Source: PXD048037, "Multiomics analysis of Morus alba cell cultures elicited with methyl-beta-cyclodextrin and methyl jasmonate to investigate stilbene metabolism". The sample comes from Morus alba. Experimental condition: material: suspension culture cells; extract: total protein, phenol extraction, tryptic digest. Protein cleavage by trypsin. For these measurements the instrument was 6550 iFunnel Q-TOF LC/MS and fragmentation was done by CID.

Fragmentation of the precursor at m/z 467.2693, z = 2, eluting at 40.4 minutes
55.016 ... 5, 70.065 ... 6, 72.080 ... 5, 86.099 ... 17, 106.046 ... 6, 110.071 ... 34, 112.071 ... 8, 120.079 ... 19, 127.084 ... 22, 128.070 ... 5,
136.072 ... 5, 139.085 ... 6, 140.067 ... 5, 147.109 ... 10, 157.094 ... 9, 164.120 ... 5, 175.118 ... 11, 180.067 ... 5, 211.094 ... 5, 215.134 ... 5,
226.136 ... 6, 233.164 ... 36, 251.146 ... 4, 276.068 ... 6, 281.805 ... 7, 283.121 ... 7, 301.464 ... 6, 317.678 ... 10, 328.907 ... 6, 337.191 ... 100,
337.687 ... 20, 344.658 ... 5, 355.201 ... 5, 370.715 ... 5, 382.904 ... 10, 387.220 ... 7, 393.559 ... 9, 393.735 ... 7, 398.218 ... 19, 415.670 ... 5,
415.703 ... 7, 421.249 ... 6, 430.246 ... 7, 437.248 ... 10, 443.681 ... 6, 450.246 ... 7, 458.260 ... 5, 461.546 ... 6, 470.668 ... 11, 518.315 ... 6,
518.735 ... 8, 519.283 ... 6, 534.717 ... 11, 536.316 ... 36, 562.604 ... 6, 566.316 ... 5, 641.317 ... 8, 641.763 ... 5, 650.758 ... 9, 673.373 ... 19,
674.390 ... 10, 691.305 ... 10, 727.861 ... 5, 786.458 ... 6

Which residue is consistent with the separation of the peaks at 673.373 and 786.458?
Taking the difference yields 113.085, in agreement with leucine or isoleucine (L/I), residue mass 113.084.

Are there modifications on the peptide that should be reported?
Negative.

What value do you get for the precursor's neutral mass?
Neutral mass: 932.524 Da; formula: (m/z − 1.00728) × 2.

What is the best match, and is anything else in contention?
FLHVVYR
Confidence in the match: 0.98

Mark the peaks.
175.12	y1 +R
437.25	y3 +VY
536.32	y4 +V
673.37	y5 +H
337.19	y5^2
786.46	y6 +L
393.74	y6^2
398.22	b3 +FLH
233.16	a2
458.26	precursor-H2O^2
72.08	V immonium
110.07	H immonium
120.08	F immonium

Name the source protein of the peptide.
Lactoylglutathione lyase (L484_018049, W9R364, Morus notabilis), residues 27 to 33.

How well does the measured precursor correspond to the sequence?
That is an error of +0.9 ppm, since the calculated m/z is 467.2689.

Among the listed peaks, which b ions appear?
b3.

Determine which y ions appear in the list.
y1, y3, y4, y5 and y6.